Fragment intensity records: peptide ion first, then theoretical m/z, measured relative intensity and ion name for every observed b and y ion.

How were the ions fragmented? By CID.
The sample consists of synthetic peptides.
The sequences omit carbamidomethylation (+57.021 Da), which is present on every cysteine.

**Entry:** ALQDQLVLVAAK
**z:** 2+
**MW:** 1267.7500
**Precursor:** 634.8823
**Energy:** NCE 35
185.1284 ... 2 <b2>
218.1499 ... 8 <y2>
289.1870 ... 46 <y3>
313.1870 ... 8 <b3>
388.2554 ... 37 <y4>
428.2140 ... 8 <b4>
501.3395 ... 43 <y5>
542.8217 ... 100 <y10(2+)>
556.2725 ... 10 <b5>
599.3637 ... 7 <y11(2+)>
600.4079 ... 31 <y6>
669.3566 ... 18 <b6>
713.4920 ... 22 <y7>
768.4250 ... 23 <b7>
841.5505 ... 16 <y8>
881.5091 ... 24 <b8>
956.5775 ... 47 <y9>
980.5775 ... 48 <b9>
1051.6146 ... 15 <b10>
1084.6361 ... 20 <y10>
1122.6517 ... 8 <b11>

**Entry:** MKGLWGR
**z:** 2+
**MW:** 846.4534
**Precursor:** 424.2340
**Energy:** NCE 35
215.6278 ... 7 <b4(2+)>
232.1404 ... 3 <y2>
260.1427 ... 17 <b2>
317.1642 ... 2 <b3>
358.7137 ... 13 <y6(2+)>
418.2197 ... 12 <y3>
430.2483 ... 1 <b4>
531.3038 ... 5 <y4>
588.3253 ... 100 <y5>
616.3276 ... 2 <b5>
716.4202 ... 8 <y6>

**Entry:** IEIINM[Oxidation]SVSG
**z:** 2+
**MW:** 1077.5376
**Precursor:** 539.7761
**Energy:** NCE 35
243.1339 ... 42 <b2>
469.3021 ... 10 <b4>
496.2072 ... 39 <y5>
730.3804 ... 16 <b6>
817.4124 ... 3 <b7>
836.4182 ... 100 <y8>

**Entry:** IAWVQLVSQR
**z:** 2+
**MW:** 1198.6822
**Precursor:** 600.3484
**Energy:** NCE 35
175.1190 ... 3 <y1>
185.1284 ... 4 <b2>
303.1775 ... 11 <y2>
365.7140 ... 1 <y6(2+)>
371.2078 ... 24 <b3>
390.2096 ... 100 <y3>
415.2481 ... 2 <y7(2+)>
470.2762 ... 25 <b4>
489.2780 ... 44 <y4>
508.2878 ... 71 <y8(2+)>
543.8063 ... 4 <y9(2+)>
711.4188 ... 26 <b6>
730.4206 ... 66 <y6>
810.4872 ... 55 <b7>
829.4890 ... 26 <y7>
897.5193 ... 4 <b8>
1015.5684 ... 15 <y8>
1025.5779 ... 4 <b9>
1086.6055 ... 2 <y9>

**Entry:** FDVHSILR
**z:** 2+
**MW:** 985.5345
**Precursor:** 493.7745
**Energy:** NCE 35
175.1190 ... 7 <y1>
263.1026 ... 13 <b2>
288.2030 ... 6 <y2>
313.1927 ... 30 <y5(2+)>
362.1711 ... 3 <b3>
362.7269 ... 100 <y6(2+)>
401.2871 ... 11 <y3>
406.7187 ... 6 <b7(2+)>
420.2403 ... 23 <y7(2+)>
488.3191 ... 52 <y4>
499.2299 ... 2 <b4>
586.2620 ... 4 <b5>
625.3780 ... 37 <y5>
699.3461 ... 3 <b6>
724.4464 ... 11 <y6>
812.4301 ... 6 <b7>
839.4734 ... 1 <y7>

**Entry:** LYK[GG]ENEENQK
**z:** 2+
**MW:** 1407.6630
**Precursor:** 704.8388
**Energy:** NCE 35
275.1714 ... 2 <y2>
277.1547 ... 4 <b2>
389.2143 ... 14 <y3>
510.7353 ... 2 <b7(2+)>
518.2569 ... 12 <y4>
519.2925 ... 40 <b3>
566.7651 ... 100 <y8(2+)>
567.7567 ... 4 <b8(2+)>
631.7860 ... 7 <b9(2+)>
648.3351 ... 90 <b4>
761.3424 ... 25 <y6>
762.3781 ... 9 <b5>
890.3850 ... 44 <y7>
891.4207 ... 21 <b6>
1020.4633 ... 8 <b7>
1132.5229 ... 27 <y8>
1134.5062 ... 5 <b8>
1262.5648 ... 6 <b9>

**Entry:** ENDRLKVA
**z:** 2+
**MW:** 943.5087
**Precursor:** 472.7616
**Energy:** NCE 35
189.1234 ... 9 <y2>
215.6548 ... 2 <y4(2+)>
244.0928 ... 2 <b2>
293.7054 ... 2 <y5(2+)>
317.2183 ... 2 <y3>
351.2189 ... 4 <y6(2+)>
359.1198 ... 1 <b3>
378.7036 ... 3 <b6(2+)>
408.2403 ... 6 <y7(2+)>
428.2378 ... 100 <b7(2+)>
430.3024 ... 2 <y4>
515.2208 ... 2 <b4>
586.4035 ... 5 <y5>
628.3049 ... 5 <b5>
701.4304 ... 2 <y6>
756.3999 ... 23 <b6>
855.4683 ... 1 <b7>

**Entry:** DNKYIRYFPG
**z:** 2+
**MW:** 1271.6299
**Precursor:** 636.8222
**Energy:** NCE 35
230.0771 ... 3 <b2>
320.1605 ... 7 <y3>
358.1721 ... 8 <b3>
395.7140 ... 2 <b6(2+)>
458.2398 ... 3 <y7(2+)>
477.2456 ... 2 <b7(2+)>
483.2238 ... 3 <y4>
521.2354 ... 14 <b4>
522.2873 ... 35 <y8(2+)>
550.7798 ... 55 <b8(2+)>
579.3087 ... 87 <y9(2+)>
599.3062 ... 28 <b9(2+)>
752.4090 ... 38 <y6>
790.4206 ... 11 <b6>
915.4723 ... 72 <y7>
953.4839 ... 11 <b7>
1043.5673 ... 5 <y8>
1100.5524 ... 100 <b8>

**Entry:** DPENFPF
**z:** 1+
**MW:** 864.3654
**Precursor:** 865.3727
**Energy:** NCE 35
263.1390 ... 2 <y2>
342.1296 ... 1 <b3>
410.2074 ... 2 <y3>
456.1725 ... 5 <b4>
603.2409 ... 100 <b5>
700.2937 ... 9 <b6>

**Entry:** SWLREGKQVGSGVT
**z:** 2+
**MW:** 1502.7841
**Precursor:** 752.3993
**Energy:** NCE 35
274.1186 ... 20 <b2>
363.1874 ... 1 <y4>
387.2027 ... 4 <b3>
388.2191 ... 1 <y8(2+)>
420.2089 ... 6 <y5>
429.2350 ... 2 <b7(2+)>
493.2643 ... 4 <b8(2+)>
519.2773 ... 11 <y6>
543.3038 ... 37 <b4>
559.3016 ... 5 <y11(2+)>
571.3093 ... 11 <b10(2+)>
614.8253 ... 16 <b11(2+)>
615.8437 ... 14 <y12(2+)>
643.3360 ... 20 <b12(2+)>
647.3359 ... 11 <y7>
672.3464 ... 42 <b5>
692.8702 ... 100 <b13(2+)>
708.8834 ... 3 <y13(2+)>
729.3679 ... 23 <b6>
775.4308 ... 5 <y8>
832.4523 ... 10 <y9>
857.4628 ... 48 <b7>
961.4949 ... 7 <y10>
985.5214 ... 43 <b8>
1084.5898 ... 71 <b9>
1117.5961 ... 8 <y11>
1141.6113 ... 14 <b10>
1228.6433 ... 3 <b11>
1230.6801 ... 5 <y12>
1285.6648 ... 2 <b12>

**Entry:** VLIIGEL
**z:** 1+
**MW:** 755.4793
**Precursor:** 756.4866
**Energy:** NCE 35
261.1445 ... 2 <y2>
318.1660 ... 5 <y3>
326.2438 ... 26 <b3>
431.2500 ... 25 <y4>
439.3279 ... 21 <b4>
496.3493 ... 18 <b5>
544.3341 ... 14 <y5>
625.3920 ... 100 <b6>

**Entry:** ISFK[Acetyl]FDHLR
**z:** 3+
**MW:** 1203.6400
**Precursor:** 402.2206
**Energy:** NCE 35
201.1234 ... 10 <b2>
344.1823 ... 1 <y5(2+)>
390.7000 ... 1 <b6(2+)>
429.2350 ... 6 <y6(2+)>
502.7693 ... 88 <y7(2+)>
546.2853 ... 100 <y8(2+)>
687.3573 ... 2 <y5>

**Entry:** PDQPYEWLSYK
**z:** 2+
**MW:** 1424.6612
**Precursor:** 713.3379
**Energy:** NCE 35
213.0870 ... 4 <b2>
310.1761 ... 4 <y2>
341.1456 ... 30 <b3>
397.2082 ... 14 <y3>
438.1983 ... 2 <b4>
494.7424 ... 2 <y7(2+)>
510.2922 ... 11 <y4>
543.2687 ... 3 <y8(2+)>
601.2617 ... 3 <b5>
607.2980 ... 7 <y9(2+)>
696.3715 ... 23 <y5>
730.3043 ... 5 <b6>
825.4141 ... 9 <y6>
916.3835 ... 4 <b7>
988.4775 ... 9 <y7>
1029.4677 ... 5 <b8>
1085.5303 ... 100 <y8>
1116.4996 ... 2 <b9>
1213.5887 ... 9 <y9>
1279.5630 ... 1 <b10>
1328.6157 ... 6 <y10>

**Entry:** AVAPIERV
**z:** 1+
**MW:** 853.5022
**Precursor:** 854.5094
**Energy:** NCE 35
274.1874 ... 33 <y2>
581.3293 ... 8 <b6>
613.3668 ... 58 <y5>
684.4039 ... 17 <y6>
737.4304 ... 100 <b7>